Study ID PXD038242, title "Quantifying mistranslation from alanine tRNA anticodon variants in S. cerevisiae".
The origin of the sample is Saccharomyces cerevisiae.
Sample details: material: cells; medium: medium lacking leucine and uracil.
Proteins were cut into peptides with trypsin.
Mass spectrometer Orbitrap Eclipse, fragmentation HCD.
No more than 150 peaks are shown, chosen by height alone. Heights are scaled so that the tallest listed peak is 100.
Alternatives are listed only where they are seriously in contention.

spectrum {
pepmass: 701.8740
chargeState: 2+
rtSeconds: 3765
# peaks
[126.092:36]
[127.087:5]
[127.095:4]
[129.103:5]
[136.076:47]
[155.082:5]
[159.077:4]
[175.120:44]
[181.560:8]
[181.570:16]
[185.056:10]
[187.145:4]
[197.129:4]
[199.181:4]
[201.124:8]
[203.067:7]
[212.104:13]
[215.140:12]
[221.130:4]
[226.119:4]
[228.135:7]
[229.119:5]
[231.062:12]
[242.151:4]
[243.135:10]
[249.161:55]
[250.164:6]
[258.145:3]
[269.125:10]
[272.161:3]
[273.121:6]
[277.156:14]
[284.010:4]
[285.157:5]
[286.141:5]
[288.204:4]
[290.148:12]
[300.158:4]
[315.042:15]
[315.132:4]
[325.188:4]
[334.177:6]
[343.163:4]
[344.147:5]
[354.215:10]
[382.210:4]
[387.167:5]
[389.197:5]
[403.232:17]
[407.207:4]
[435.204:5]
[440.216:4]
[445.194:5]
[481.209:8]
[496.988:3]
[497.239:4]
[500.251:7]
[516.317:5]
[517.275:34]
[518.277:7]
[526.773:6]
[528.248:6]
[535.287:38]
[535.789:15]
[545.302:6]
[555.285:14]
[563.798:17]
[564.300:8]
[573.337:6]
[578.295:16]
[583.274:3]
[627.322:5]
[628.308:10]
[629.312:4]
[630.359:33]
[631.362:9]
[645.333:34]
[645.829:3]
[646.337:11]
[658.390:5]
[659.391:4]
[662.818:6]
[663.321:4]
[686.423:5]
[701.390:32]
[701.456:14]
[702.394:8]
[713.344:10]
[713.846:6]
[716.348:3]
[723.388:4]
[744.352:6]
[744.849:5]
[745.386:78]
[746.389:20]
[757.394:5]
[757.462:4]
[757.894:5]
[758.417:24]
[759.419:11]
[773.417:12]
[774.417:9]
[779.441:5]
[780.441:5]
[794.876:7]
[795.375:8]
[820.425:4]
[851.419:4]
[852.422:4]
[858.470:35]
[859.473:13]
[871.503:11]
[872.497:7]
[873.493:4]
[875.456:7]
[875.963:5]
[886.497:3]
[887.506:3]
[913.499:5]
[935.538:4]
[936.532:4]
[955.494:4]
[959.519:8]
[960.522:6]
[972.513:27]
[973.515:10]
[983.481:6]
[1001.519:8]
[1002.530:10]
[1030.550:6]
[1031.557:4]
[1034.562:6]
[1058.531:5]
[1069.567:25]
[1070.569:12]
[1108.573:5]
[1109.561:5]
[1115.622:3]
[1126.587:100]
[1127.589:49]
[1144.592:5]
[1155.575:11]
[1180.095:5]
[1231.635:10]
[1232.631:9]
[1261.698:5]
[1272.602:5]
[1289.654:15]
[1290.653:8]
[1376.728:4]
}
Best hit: IYGPNIDNIIDR (very strong)
Chemical formula: C62H99N17O20 | Calculated monoisotopic mass: 1401.7252 Da | Mass error: +5.9 ppm | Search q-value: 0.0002 | Order not fixed by the main ion series: none
Annotation: 175.12 -> y1+ | 290.15 -> y2+ | 403.23 -> y3+ | 516.32 -> y4+ | 630.36 -> y5+ | 745.39 -> y6+ | 858.47 -> y7+ | 972.51 -> y8+ | 1069.57 -> y9+ | 535.29 -> y9++ | 1126.59 -> y10+ | 563.80 -> y10++ | 1289.65 -> y11+ | 645.33 -> y11++ | 277.16 -> b2+ | 334.18 -> b3+ | 273.12 -> y2-NH3+ | 955.49 -> y8-NH3+ | 526.77 -> y9-NH3++ | 1108.57 -> y10-H2O+ | 1109.56 -> y10-NH3+ | 555.29 -> y10-NH3++ | 528.25 -> b5-NH3+ | 983.48 -> b9-NH3+ | 249.16 -> a2+ | 127.09 -> GP-CO internal | 155.08 -> GP internal | 201.12 -> ID-CO internal | 212.10 -> PN internal | 228.14 -> NI internal | 229.12 -> ID internal | 269.13 -> GPN internal | 325.19 -> PNI internal | 343.16 -> NID internal | 382.21 -> GPNI internal | 440.22 -> PNID internal | 136.08 -> immonium Y | 250.16 -> a2+ isotope | 535.79 -> y9++ isotope | 564.30 -> y10++ isotope | 631.36 -> y5+ isotope | 645.83 -> y11++ isotope | 746.39 -> y6+ isotope | 859.47 -> y7+ isotope | 973.52 -> y8+ isotope | 1070.57 -> y9+ isotope | 1127.59 -> y10+ isotope | 1290.65 -> y11+ isotope